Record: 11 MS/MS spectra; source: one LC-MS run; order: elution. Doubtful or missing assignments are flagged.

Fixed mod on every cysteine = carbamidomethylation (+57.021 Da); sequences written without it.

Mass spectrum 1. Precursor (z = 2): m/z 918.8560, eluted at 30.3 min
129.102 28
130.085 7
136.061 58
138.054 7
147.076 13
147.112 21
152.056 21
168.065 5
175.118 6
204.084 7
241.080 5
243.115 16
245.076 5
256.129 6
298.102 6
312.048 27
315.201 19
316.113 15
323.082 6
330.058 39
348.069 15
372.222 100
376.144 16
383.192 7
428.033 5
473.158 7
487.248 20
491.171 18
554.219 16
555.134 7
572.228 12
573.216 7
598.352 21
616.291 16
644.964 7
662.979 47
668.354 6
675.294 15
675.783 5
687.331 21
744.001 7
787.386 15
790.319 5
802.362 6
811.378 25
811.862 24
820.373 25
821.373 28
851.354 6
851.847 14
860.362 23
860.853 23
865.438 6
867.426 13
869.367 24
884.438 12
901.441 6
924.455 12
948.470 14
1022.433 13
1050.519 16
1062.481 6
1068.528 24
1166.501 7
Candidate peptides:
* ATTDNS(+79.97)PSS(+79.97)KAEDGPAK picked at isotope +1 (confidence 65%)
* ATTDNS(+79.97)PS(+79.97)SKAEDGPAK picked at isotope +1 (confidence 25%)
Positional isomers that this scan does not fully resolve.
Protein match: Neuromodulin (Gap43, P07936)
Organism: Rattus norvegicus
Peaks accounted for, assuming the first:
y1-H2O 129.10
y1-NH3 130.09
y1 147.11
b3-H2O 256.13
internal AED-H2O 298.10
y3 315.20
internal AED 316.11
y4 372.22
y5 487.25
b6-H3PO4 572.23
y6 616.29
y7 687.33
precursor-H3PO4 2+ 869.37
y9-H3PO4 884.44
y11-H3PO4 1068.53
y11 1166.50

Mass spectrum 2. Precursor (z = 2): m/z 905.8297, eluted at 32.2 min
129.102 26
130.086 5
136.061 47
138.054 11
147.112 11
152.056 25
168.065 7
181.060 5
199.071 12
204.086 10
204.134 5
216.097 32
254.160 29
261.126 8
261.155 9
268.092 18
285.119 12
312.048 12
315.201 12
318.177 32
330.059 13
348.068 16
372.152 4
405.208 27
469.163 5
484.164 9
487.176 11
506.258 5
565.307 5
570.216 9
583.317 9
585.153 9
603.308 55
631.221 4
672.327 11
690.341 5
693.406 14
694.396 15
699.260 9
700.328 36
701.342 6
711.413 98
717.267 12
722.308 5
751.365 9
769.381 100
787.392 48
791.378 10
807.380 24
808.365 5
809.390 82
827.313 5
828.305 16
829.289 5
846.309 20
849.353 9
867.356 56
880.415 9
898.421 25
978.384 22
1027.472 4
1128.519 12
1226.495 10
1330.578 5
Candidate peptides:
* SQS(+79.97)SDTEQPS(+79.97)PTSGGGK picked at isotope +1 (confidence 70%)
* SQSS(+79.97)DTEQPS(+79.97)PTSGGGK picked at isotope +1 (confidence 20%)
* SQS(+79.97)SDT(+79.97)EQ(+0.98)PSPTSGGGK (confidence 5%)
Protein match: Eukaryotic translation initiation factor 4B (Eif4b, Q5RKG9)
Organism: Rattus norvegicus
Peaks accounted for, assuming the first:
y1-H2O 129.10
y1-NH3 130.09
y1 147.11
b2-NH3 199.07
y2 204.13
b2 216.10
y3 261.16
b3-H3PO4 285.12
y4 318.18
b4-H3PO4 372.15
y5 405.21
b5-H3PO4 487.18
y6 506.26
b5 585.15
y7 603.31
y8-H3PO4 672.33
b7-H3PO4 717.27
y9-H3PO4 769.38
y9-H2O 849.35
y9 867.36
y10-NH3 978.38

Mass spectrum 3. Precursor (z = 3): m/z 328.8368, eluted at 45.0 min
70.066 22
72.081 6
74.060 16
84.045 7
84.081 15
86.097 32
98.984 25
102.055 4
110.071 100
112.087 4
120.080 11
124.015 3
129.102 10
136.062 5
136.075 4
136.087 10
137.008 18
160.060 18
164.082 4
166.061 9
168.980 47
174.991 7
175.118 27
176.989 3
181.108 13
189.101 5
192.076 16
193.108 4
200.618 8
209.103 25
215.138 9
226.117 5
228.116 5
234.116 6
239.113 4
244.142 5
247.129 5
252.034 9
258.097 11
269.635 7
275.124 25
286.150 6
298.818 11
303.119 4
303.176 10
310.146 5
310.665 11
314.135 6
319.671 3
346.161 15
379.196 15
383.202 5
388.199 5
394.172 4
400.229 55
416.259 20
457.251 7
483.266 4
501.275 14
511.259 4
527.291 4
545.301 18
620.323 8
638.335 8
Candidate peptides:
* AHHHTPQR picked at isotope +1 (confidence 99%)
Modifications: none
Matched intensity: 52%
Order not shown by the fragments: A1-H2
Peaks accounted for:
imm(P) 70.07
imm(T) 74.06
imm(Q-NH3) 84.05
imm(H) 110.07
imm(R-NH3) 112.09
y1 175.12
a2 181.11
y3 2+ 200.62
b2 209.10
internal PQ 226.12
internal HT 239.11
internal HH-CO 247.13
internal HH 275.12
y2-NH3 286.15
y2 303.18
y5-H2O 2+ 310.67
y5 2+ 319.67
b3 346.16
y6-H2O 2+ 379.20
y3-NH3 383.20
y6 2+ 388.20
y3 400.23
y4-H2O 483.27
y4 501.28
y5-H2O 620.32
y5 638.34

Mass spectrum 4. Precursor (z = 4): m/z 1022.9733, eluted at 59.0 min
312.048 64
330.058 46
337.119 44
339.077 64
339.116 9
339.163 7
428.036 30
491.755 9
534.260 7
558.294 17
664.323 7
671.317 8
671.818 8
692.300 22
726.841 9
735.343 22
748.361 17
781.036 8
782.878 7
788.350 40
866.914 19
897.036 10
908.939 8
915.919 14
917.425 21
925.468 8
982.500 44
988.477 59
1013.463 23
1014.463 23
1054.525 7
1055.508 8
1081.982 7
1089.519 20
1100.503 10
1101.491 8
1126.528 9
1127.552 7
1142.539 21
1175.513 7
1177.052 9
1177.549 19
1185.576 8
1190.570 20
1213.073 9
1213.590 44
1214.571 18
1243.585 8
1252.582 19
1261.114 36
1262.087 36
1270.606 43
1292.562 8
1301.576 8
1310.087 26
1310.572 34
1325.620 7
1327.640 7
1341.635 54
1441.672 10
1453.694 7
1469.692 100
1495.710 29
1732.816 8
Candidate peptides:
* AQSEESRPQSLQQPATSTTETPAS(+79.97)PAHTTPQTQNTSGR picked at isotope +1 (confidence 90%)
Modifications: phosphorylation on S24
Matched intensity: 50%
Protein match: Cyclic AMP-dependent transcription factor ATF-2 (Atf2, Q00969)
Organism: Rattus norvegicus
Order not shown by the fragments: A1-R7, P8-Q9, P14-T16, S17-T21, P22-S24, P25-A26, P30-Q33, N34-R38
Peaks accounted for:
y5 534.26
y12 2+ 664.32
b12 2+ 671.32
b12 2+ isotope 671.82
b13-NH3 2+ 726.84
b13 2+ 735.34
y14 2+ 748.36
y15-H3PO4 2+ 782.88
b7 788.35
y17-H3PO4 2+ 866.91
y17 2+ 915.92
y9 988.48
b9 1013.46
b9 isotope 1014.46
y10 1089.52
b10 1100.50
y22-H3PO4 2+ 1126.53
y22 2+ 1175.51
y23-H3PO4 2+ 1177.05
y23-H3PO4 2+ isotope 1177.55
a11 1185.58
y11 1190.57
b11 1213.59
y25-H3PO4 2+ 1261.11
y25-NH3 2+ 1301.58
y25 2+ 1310.09
y12 1327.64
b12 1341.64
b13 1469.69
y14 1495.71
y17-H3PO4 1732.82

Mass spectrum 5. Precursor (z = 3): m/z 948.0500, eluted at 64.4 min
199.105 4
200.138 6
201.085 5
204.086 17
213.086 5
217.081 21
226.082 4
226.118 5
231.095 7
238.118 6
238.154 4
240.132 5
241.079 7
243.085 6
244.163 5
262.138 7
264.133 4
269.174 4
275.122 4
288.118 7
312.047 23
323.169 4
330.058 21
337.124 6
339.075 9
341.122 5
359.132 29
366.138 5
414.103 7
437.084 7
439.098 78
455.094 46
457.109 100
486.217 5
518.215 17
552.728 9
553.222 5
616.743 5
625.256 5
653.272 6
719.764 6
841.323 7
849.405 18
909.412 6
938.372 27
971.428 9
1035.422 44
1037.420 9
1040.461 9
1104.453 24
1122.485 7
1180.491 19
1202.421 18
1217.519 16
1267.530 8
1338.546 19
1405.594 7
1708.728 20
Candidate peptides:
* TDATDGRDYNASASTIS(+79.97)PPSSM(+15.99)EEDK picked at isotope +1 (confidence 90%)
Modifications: phosphorylation on S17 and oxidation on M22
Matched intensity: 35%
Protein match: Microtubule-associated protein 1B (Map1b, P15205)
Organism: Rattus norvegicus
Order not shown by the fragments: T1-D2, T4-A11, S12-A13, S14-I16, S20-E24, D25-K26
Peaks accounted for:
b2 217.08
y2 262.14
b3 288.12
y9-CH4SO 2+ 486.22
y9 2+ 518.22
y10-H3PO4 2+ 552.73
b12-H2O 2+ 625.26
y7 841.32
y8 938.37
y9-CH4SO 971.43
y9 1035.42
y10-H3PO4 1104.45
b11 1180.49
y10 1202.42
y11-H3PO4 1217.52
b13 1338.55
y13-H3PO4 1405.59
b17-H3PO4 1708.73

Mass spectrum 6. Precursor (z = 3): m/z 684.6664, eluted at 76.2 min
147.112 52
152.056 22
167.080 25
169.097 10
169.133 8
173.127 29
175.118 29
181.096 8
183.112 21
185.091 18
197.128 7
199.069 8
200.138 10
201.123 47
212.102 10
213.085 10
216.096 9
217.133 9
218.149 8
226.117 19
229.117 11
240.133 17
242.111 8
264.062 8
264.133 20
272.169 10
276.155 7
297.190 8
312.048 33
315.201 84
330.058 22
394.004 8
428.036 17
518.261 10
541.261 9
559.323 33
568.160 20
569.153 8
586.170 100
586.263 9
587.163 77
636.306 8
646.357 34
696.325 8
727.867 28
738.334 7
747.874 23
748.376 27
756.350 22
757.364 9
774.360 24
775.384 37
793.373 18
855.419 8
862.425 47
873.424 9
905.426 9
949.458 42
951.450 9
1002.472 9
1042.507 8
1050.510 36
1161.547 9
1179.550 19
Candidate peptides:
* VTGGQTTQ(+0.98)VETSSESPFPAK (confidence 60%)
* VTGGQ(+0.98)TTQVETSSESPFPAK (confidence 40%)
Positional isomers that this scan does not fully resolve.
Protein match: Microtubule-associated protein 2 (Map2, P15146)
Organism: Rattus norvegicus
Peaks accounted for, assuming the first:
y1 147.11
internal SP-H2O 167.08
internal PA 169.10
a2 173.13
b2-H2O 183.11
internal SP 185.09
y2-H2O 200.14
b2 201.12
internal TGG 216.10
y2 218.15
internal Q(+0.98)V 229.12
b3-H2O 240.13
y3-H2O 297.19
y3 315.20
y5 559.32
y6 646.36
b8-H2O 756.35
b8 774.36
b9-H2O 855.42
y8 862.43
b9 873.42
y9 949.46
b10 1002.47
y10 1050.51
y11-H2O 1161.55
y11 1179.55

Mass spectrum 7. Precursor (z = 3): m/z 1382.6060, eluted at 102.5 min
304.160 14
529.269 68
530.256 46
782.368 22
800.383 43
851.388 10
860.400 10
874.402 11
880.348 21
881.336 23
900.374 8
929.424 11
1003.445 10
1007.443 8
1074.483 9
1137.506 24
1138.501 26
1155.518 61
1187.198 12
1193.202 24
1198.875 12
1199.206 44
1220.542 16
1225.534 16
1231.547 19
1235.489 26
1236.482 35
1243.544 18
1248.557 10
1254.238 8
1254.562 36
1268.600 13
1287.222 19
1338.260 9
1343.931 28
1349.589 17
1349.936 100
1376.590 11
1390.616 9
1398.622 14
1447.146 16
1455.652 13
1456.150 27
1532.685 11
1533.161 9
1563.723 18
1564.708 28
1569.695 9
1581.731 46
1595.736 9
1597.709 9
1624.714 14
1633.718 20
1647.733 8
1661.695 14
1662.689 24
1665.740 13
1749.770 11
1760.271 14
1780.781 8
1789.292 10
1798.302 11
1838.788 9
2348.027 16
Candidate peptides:
* ASQ(+0.98)PSPPAHEAGYSTLAQS(+79.97)YTSDHPSELPEEPSSPQER (confidence 90%)
Modifications: deamidation on Q3 and phosphorylation on S19
Matched intensity: 46%
Protein match: Microtubule-associated protein 2 (Map2, P15146)
Organism: Rattus norvegicus
Order not shown by the fragments: A1-P6, P7-H9, G12-L16, A17-H24, P25-E27, P29-E30, P32-S34, P35-Q36, E37-R38
Peaks accounted for:
y2 304.16
y4 529.27
y7-H2O 782.37
y7 800.38
y15-NH3 2+ 851.39
b9 874.40
y8 929.42
b10 1003.45
b11 1074.48
y10-H2O 1137.51
y10-NH3 1138.50
y10 1155.52
y11 1268.60
precursor-H3PO4 3+ 1349.94
precursor-H2O 3+ 1376.59
b27-H3PO4 2+ 1390.62
b28-H3PO4 2+ 1447.15
y14-H2O 1563.72
y14-NH3 1564.71
y14 1581.73
b16 1595.74
b31-H3PO4 2+ 1624.71
b34-H3PO4 2+ 1760.27
y32 2+ 1789.29

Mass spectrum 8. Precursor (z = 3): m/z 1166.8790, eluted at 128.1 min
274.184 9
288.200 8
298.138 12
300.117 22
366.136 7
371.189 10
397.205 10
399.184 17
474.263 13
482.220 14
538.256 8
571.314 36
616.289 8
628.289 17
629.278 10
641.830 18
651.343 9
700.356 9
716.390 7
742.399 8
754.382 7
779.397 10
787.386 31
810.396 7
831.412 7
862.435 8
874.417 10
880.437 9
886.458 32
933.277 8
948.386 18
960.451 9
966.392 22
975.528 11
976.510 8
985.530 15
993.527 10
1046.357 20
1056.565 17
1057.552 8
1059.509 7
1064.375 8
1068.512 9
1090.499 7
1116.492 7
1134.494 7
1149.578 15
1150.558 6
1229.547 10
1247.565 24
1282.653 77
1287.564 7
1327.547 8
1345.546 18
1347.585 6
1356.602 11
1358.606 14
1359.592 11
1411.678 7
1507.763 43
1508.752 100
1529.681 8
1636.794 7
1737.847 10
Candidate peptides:
* EESTET(+79.97)PDIPAIPSDVTQPQPEAVVSEPAEVR picked at isotope +1 (confidence 40%)
* EES(+79.97)TETPDIPAIPSDVTQPQPEAVVSEPAEVR picked at isotope +1 (confidence 30%)
* EEST(+79.97)ETPDIPAIPSDVTQPQPEAVVSEPAEVR picked at isotope +1 (confidence 15%)
Positional isomers that this scan does not fully resolve.
Protein match: Microtubule-associated protein 2 (Map2, P15146)
Organism: Rattus norvegicus
Peaks accounted for, assuming the first:
y2 274.18
internal PEA 298.14
internal PSD 300.12
internal DIPA 397.21
internal PSDV 399.18
y4 474.26
y5 571.31
internal PSDVTQ 628.29
y12 2+ 641.83
y6 700.36
y14 2+ 754.38
y7 787.39
y8 886.46
y9 985.53
y10 1056.57
y20-NH3 2+ 1059.51
b9-H2O 1064.38
y12 1282.65
b12-H2O 1345.55
y14 1507.76

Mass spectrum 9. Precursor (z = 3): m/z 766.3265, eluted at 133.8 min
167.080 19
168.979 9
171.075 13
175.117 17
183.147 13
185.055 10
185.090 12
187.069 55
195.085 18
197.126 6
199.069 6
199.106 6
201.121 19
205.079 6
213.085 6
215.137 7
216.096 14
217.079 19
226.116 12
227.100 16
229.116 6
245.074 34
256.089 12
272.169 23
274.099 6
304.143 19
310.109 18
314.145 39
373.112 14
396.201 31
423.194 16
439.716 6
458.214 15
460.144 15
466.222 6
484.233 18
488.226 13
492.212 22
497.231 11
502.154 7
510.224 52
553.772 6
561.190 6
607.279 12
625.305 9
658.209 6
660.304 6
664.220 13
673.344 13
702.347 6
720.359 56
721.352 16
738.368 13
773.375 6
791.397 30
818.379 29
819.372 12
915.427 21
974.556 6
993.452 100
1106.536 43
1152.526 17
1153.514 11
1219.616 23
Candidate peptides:
* GHDLSPLASDILTNTS(+79.97)GSMDEG (confidence 40%)
* GHDLSPLASDILTNTSGS(+79.97)MDEG (confidence 40%)
* GHDLSPLASDILTNT(+79.97)SGSMDEG (confidence 10%)
* GHDLSPLASDILT(+79.97)NTSGSMDEG (confidence 10%)
Positional isomers that this scan does not fully resolve.
Peaks accounted for, assuming the first:
internal SP-H2O 167.08
internal SP 185.09
y2-H2O 187.07
b2 195.09
internal LT-H2O 197.13
internal LS 201.12
y2 205.08
internal LT 215.14
internal TN 216.10
internal DE-CO 217.08
internal DL 229.12
internal DE 245.07
internal ASD-H2O 256.09
internal ASD 274.10
b6 2+ 304.14
b3 310.11
b8 2+ 396.20
b4 423.19
b9 2+ 439.72
internal PLASD 484.23
b10-H2O 2+ 488.23
b5-H2O 492.21
b10 2+ 497.23
b5 510.22
b11 2+ 553.77
b6 607.28
y7-H3PO4 664.22
b7-H2O 702.35
b7 720.36
b8 791.40
b10 993.45
b11 1106.54
b12 1219.62

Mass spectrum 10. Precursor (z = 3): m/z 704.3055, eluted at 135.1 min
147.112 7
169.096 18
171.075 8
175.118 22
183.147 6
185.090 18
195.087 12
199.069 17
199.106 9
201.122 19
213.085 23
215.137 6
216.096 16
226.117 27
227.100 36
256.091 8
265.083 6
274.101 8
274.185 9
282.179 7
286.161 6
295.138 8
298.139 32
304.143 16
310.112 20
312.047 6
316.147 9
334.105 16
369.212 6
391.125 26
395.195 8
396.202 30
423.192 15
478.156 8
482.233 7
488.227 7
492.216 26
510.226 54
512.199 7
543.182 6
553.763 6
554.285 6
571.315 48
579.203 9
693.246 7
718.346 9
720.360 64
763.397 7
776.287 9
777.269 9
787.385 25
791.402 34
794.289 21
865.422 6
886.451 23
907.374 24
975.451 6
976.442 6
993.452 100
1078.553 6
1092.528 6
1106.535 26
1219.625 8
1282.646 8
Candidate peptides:
* GHDLSPLASDILTNTSGS(+79.97)MD (confidence 85%)
* GHDLSPLASDILTNTS(+79.97)GSMD (confidence 5%)
Positional isomers that this scan does not fully resolve.
Modifications: phosphorylation on S18
Matched intensity: 64%
Order not shown by the fragments: G1-H2, S9-D10, T13-S18, M19-D20
Peaks accounted for, assuming the first:
internal SP 185.09
b2 195.09
internal LS 201.12
internal LT 215.14
internal TN 216.10
internal ASD-H2O 256.09
y2 265.08
internal ASD 274.10
internal PLA 282.18
b6-H2O 2+ 295.14
internal DLS-H2O 298.14
b6 2+ 304.14
b3 310.11
internal DLS 316.15
y3-H3PO4 334.11
internal SPLA 369.21
y4-H3PO4 391.13
b8 2+ 396.20
b4 423.19
y5-H3PO4 478.16
a5 482.23
b10-H2O 2+ 488.23
b5-H2O 492.22
b5 510.23
y6-H3PO4 579.20
y7-H3PO4 693.25
b7 720.36
a8 763.40
b8 791.40
y8-H3PO4 794.29
y9-H3PO4 907.37
b10-H2O 975.45
b10 993.45
b11 1106.54
b12 1219.63

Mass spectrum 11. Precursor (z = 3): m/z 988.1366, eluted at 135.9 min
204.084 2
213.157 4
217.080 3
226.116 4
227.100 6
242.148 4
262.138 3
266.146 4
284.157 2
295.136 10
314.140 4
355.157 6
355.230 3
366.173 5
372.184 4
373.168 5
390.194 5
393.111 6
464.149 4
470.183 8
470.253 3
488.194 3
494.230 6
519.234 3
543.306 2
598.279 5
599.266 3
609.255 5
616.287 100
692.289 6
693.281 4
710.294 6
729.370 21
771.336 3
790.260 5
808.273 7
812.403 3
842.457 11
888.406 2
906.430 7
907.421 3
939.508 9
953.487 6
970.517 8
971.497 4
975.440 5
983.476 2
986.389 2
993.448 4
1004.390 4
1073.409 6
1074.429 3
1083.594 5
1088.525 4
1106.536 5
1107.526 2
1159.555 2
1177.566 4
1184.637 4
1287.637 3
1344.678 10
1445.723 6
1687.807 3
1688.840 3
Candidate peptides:
* PQAQDMPVS(+79.97)IAGGQTGCTIQLLPEQDK (confidence 90%)
Modifications: phosphorylation on S9
Matched intensity: 58%
Protein match: Microtubule-associated protein 1A (Map1a, P34926)
Organism: Rattus norvegicus
Order not shown by the fragments: P1-Q2, A3-G12, G13-G16, D26-K27
Peaks accounted for:
b2 226.12
internal PE 227.10
internal IQ 242.15
y2 262.14
internal AGGQ 314.14
internal PEQ 355.16
internal IQL 355.23
y3-H2O 372.18
y3-NH3 373.17
y3 390.19
internal PEQD 470.18
y4 519.23
y5-H2O 598.28
y5-NH3 599.27
y5 616.29
y6 729.37
y7 842.46
y8-NH3 953.49
y8 970.52
y9 1083.59
b12-H3PO4 1177.57
y10 1184.64
y11 1344.68
y15 1687.81

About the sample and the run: Species listed for the study: Macaca mulatta and Rattus norvegicus. Peptides were generated by digestion with trypsin. Recorded on Q Exactive.